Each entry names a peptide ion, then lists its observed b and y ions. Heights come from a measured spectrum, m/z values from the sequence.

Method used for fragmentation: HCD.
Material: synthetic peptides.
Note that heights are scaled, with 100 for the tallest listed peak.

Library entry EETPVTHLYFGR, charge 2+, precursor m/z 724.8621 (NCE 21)
m/z 175.119: 6 <y1>
m/z 232.140: 4 <y2>
m/z 259.092: 7 <b2>
m/z 360.140: 9 <b3>
m/z 379.209: 9 <y3>
m/z 542.272: 10 <y4>
m/z 545.296: 100 <y9^2>
m/z 595.819: 74 <y10^2>
m/z 655.356: 13 <y5>
m/z 660.341: 8 <y11^2>
m/z 792.415: 13 <y6>
m/z 794.368: 5 <b7>
m/z 893.463: 16 <y7>
m/z 907.452: 5 <b8>
m/z 1089.584: 33 <y9>
m/z 1190.632: 6 <y10>
m/z 1217.584: 3 <b10>

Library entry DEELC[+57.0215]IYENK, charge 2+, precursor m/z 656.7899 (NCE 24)
m/z 147.113: 5 <y1>
m/z 245.077: 76 <b2>
m/z 261.156: 25 <y2>
m/z 374.119: 82 <b3>
m/z 390.198: 21 <y3>
m/z 413.692: 3 <y6^2>
m/z 470.234: 6 <y7^2>
m/z 487.203: 27 <b4>
m/z 534.755: 8 <y8^2>
m/z 553.262: 55 <y4>
m/z 599.276: 2 <y9^2>
m/z 647.234: 14 <b5>
m/z 666.346: 35 <y5>
m/z 760.318: 10 <b6>
m/z 826.376: 100 <y6>
m/z 923.382: 4 <b7>
m/z 939.460: 66 <y7>
m/z 1052.424: 2 <b8>
m/z 1068.503: 53 <y8>
m/z 1166.467: 2 <b9>

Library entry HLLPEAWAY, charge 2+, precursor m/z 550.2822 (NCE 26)
m/z 182.081: 73 <y1>
m/z 251.150: 7 <b2>
m/z 253.118: 68 <y2>
m/z 295.668: 2 <b5^2>
m/z 331.187: 6 <b6^2>
m/z 364.234: 19 <b3>
m/z 424.227: 41 <b7^2>
m/z 439.198: 5 <y3>
m/z 459.745: 11 <b8^2>
m/z 461.287: 1 <b4>
m/z 510.235: 1 <y4>
m/z 590.330: 14 <b5>
m/z 661.367: 100 <b6>
m/z 736.330: 2 <y6>
m/z 847.446: 64 <b7>
m/z 849.414: 1 <y7>
m/z 918.483: 40 <b8>

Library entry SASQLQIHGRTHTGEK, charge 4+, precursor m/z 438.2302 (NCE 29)
m/z 147.113: 18 <y1>
m/z 159.076: 51 <b2>
m/z 276.155: 3 <y2>
m/z 286.145: 3 <y5^2>
m/z 333.177: 11 <y3>
m/z 341.509: 4 <y9^3>
m/z 421.890: 4 <y11^3>
m/z 434.225: 21 <y4>
m/z 443.230: 17 <y8^2>
m/z 459.585: 19 <y12^3>
m/z 511.760: 35 <y9^2>
m/z 531.281: 48 <y14^3>
m/z 535.269: 4 <b15^3>
m/z 568.302: 32 <y10^2>
m/z 571.283: 5 <y5>
m/z 615.310: 5 <b6>
m/z 632.331: 49 <y11^2>
m/z 688.873: 100 <y12^2>
m/z 752.903: 4 <y13^2>
m/z 885.454: 5 <y8>
m/z 1022.513: 5 <y9>

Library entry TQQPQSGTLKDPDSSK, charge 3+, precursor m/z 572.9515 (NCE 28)
m/z 147.113: 5 <y1>
m/z 230.114: 48 <b2>
m/z 321.177: 4 <y3>
m/z 358.172: 13 <b3>
m/z 524.269: 3 <y10^2>
m/z 533.257: 26 <y5>
m/z 567.786: 5 <y11^2>
m/z 631.815: 5 <y12^2>
m/z 648.284: 4 <y6>
m/z 670.315: 2 <b6>
m/z 680.341: 100 <y13^2>
m/z 727.337: 4 <b7>
m/z 744.370: 31 <y14^2>
m/z 776.378: 3 <y7>
m/z 1134.564: 3 <y11>

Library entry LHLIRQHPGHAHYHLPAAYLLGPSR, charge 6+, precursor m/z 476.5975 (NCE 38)
m/z 175.119: 28 <y1>
m/z 180.106: 18 <y3^2>
m/z 208.616: 5 <y4^2>
m/z 251.150: 24 <b2>
m/z 262.151: 19 <y2>
m/z 359.204: 30 <y3>
m/z 364.234: 7 <b3>
m/z 416.225: 100 <y4>
m/z 449.772: 6 <b7^2>
m/z 520.948: 5 <b13^3>
m/z 526.809: 3 <b9^2>
m/z 529.309: 28 <y5>
m/z 566.634: 34 <b14^3>
m/z 595.339: 17 <b10^2>
m/z 604.329: 17 <b15^3>
m/z 630.857: 8 <b11^2>
m/z 636.680: 7 <b16^3>
m/z 660.359: 6 <b17^3>
m/z 699.387: 21 <b12^2>
m/z 780.918: 32 <b13^2>
m/z 849.448: 33 <b14^2>
m/z 898.537: 21 <b7>
m/z 905.990: 12 <b15^2>

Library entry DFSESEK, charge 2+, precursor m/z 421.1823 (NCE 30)
m/z 147.113: 15 <y1>
m/z 263.103: 8 <b2>
m/z 276.155: 7 <y2>
m/z 350.135: 1 <b3>
m/z 363.187: 24 <y3>
m/z 363.669: 2 <y6^2>
m/z 492.230: 11 <y4>
m/z 579.262: 100 <y5>
m/z 726.330: 3 <y6>

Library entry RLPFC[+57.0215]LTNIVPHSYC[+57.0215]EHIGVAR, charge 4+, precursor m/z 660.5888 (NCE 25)
m/z 175.119: 2 <y1>
m/z 246.156: 1 <y2>
m/z 270.192: 2 <b2>
m/z 326.698: 2 <y6^2>
m/z 337.676: 4 <b5^2>
m/z 394.218: 3 <b6^2>
m/z 402.246: 7 <y4>
m/z 443.544: 2 <y11^3>
m/z 444.742: 7 <b7^2>
m/z 475.895: 27 <y12^3>
m/z 501.763: 7 <b8^2>
m/z 508.917: 5 <y13^3>
m/z 514.314: 3 <b4>
m/z 515.330: 4 <y5>
m/z 546.612: 1 <y14^3>
m/z 558.305: 23 <b9^2>
m/z 584.626: 3 <y15^3>
m/z 596.282: 4 <y10^2>
m/z 607.839: 7 <b10^2>
m/z 618.309: 4 <y16^3>
m/z 664.812: 9 <y11^2>
m/z 674.344: 5 <b5>
m/z 709.008: 6 <b17^3>
m/z 709.347: 4 <y18^3>
m/z 713.338: 100 <y12^2>
m/z 746.703: 2 <b18^3>
m/z 762.872: 13 <y13^2>
m/z 787.428: 5 <b6>
m/z 790.721: 1 <y20^3>
m/z 819.414: 4 <y14^2>
m/z 876.436: 7 <y15^2>
m/z 888.476: 4 <b7>
m/z 926.960: 4 <y16^2>
m/z 994.479: 1 <b16^2>
m/z 1002.519: 11 <b8>
m/z 1104.526: 1 <y9>
m/z 1115.603: 8 <b9>
m/z 1191.557: 3 <y10>
m/z 1214.671: 5 <b10>

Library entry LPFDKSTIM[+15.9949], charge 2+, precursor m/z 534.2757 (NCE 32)
m/z 166.053: 44 <y1>
m/z 211.144: 9 <b2>
m/z 279.137: 7 <y2>
m/z 358.213: 1 <b3>
m/z 380.185: 2 <y3>
m/z 395.211: 3 <b7^2>
m/z 429.207: 1 <y7^2>
m/z 467.217: 3 <y4>
m/z 473.239: 1 <b4>
m/z 477.734: 100 <y8^2>
m/z 595.312: 7 <y5>
m/z 601.334: 2 <b5>
m/z 710.339: 28 <y6>
m/z 789.414: 19 <b7>
m/z 857.407: 49 <y7>
m/z 902.498: 3 <b8>
m/z 954.460: 14 <y8>

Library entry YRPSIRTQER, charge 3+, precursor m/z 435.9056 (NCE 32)
m/z 175.119: 22 <y1>
m/z 252.632: 1 <b4^2>
m/z 267.138: 1 <y4^2>
m/z 320.172: 14 <b2>
m/z 345.188: 1 <y5^2>
m/z 387.224: 6 <b6^2>
m/z 401.730: 2 <y6^2>
m/z 432.220: 8 <y3>
m/z 437.748: 2 <b7^2>
m/z 445.246: 7 <y7^2>
m/z 493.773: 100 <y8^2>
m/z 501.778: 5 <b8^2>
m/z 504.257: 13 <b4>
m/z 533.268: 17 <y4>
m/z 566.299: 14 <b9^2>
m/z 617.341: 5 <b5>

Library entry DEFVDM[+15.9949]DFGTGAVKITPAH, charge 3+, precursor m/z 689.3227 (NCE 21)
m/z 156.077: 9 <y1>
m/z 245.077: 29 <b2>
m/z 324.167: 3 <y3>
m/z 392.145: 32 <b3>
m/z 418.753: 1 <y8^2>
m/z 425.214: 2 <y4>
m/z 447.264: 2 <y9^2>
m/z 491.214: 14 <b4>
m/z 497.788: 1 <y10^2>
m/z 526.298: 6 <y11^2>
m/z 599.833: 5 <y12^2>
m/z 606.241: 1 <b5>
m/z 657.346: 12 <y13^2>
m/z 666.393: 1 <y6>
m/z 730.864: 14 <y14^2>
m/z 753.276: 1 <b6>
m/z 788.377: 100 <y15^2>
m/z 837.911: 44 <y16^2>
m/z 911.446: 20 <y17^2>

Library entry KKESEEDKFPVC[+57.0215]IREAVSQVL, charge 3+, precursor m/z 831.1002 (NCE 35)
m/z 129.102: 100 <b2^2>
m/z 132.102: 17 <y1>
m/z 231.170: 23 <y2>
m/z 257.197: 13 <b2>
m/z 386.240: 9 <b3>
m/z 487.743: 9 <b8^2>
m/z 561.277: 21 <b9^2>
m/z 602.314: 13 <b5>
m/z 659.338: 6 <b11^2>
m/z 731.357: 9 <b6>
m/z 846.384: 29 <b7>
m/z 938.467: 8 <b15^2>
m/z 945.493: 9 <y16^2>
m/z 973.986: 12 <b16^2>
m/z 974.479: 22 <b8>
m/z 1010.014: 8 <y17^2>
m/z 1023.520: 18 <b17^2>
m/z 1067.036: 20 <b18^2>
m/z 1121.547: 14 <b9>
m/z 1131.065: 28 <b19^2>
m/z 1174.625: 12 <y10>
m/z 1370.746: 12 <y12>

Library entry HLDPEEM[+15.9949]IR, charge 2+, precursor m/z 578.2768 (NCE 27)
m/z 175.119: 4 <y1>
m/z 251.150: 100 <b2>
m/z 288.203: 1 <y2>
m/z 366.177: 61 <b3>
m/z 395.692: 4 <y6^2>
m/z 434.679: 1 <b7^2>
m/z 435.238: 2 <y3>
m/z 453.205: 1 <y7^2>
m/z 509.747: 1 <y8^2>
m/z 564.281: 4 <y4>
m/z 592.273: 3 <b5>
m/z 693.324: 2 <y5>
m/z 721.315: 2 <b6>
m/z 790.376: 96 <y6>
m/z 868.351: 2 <b7>
m/z 905.403: 94 <y7>
m/z 981.435: 1 <b8>
m/z 1018.487: 27 <y8>

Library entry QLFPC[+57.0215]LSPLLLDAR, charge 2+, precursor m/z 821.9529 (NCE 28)
m/z 175.119: 21 <y1>
m/z 242.150: 26 <b2>
m/z 246.156: 14 <y2>
m/z 389.218: 35 <b3>
m/z 474.267: 15 <y4>
m/z 627.847: 100 <y11^2>
m/z 701.382: 35 <y12^2>
m/z 759.386: 21 <b6>
m/z 797.488: 42 <y7>
m/z 884.520: 38 <y8>
m/z 997.604: 26 <y9>
m/z 1157.635: 53 <y10>
m/z 1254.688: 82 <y11>
m/z 1401.756: 17 <y12>